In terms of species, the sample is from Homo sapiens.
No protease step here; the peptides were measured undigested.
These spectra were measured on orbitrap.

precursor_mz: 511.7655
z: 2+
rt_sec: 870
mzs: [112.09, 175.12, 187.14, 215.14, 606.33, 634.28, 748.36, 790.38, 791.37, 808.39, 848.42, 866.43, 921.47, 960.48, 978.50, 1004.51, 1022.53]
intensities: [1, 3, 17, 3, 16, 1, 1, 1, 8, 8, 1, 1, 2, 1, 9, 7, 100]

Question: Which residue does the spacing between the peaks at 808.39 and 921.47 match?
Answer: Subtraction gives 113.08, which matches the residue mass of leucine or isoleucine (L/I) (113.08).

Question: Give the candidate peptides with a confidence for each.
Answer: TISDSTSRR
Confidence: 0.99

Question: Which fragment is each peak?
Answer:
R-NH3 immonium: 112.09
y1: 175.12
a2: 187.14
b2: 215.14
y5: 606.33
y7-H2O: 790.38
y7-NH3: 791.37
y7: 808.39
b8: 848.42
y8: 921.47
precursor: 1022.53

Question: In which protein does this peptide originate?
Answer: Zinc finger CCCH domain-containing protein 13 (ZC3H13, Q5T200), residues 15 to 23.

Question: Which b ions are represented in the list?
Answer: b2 and b8.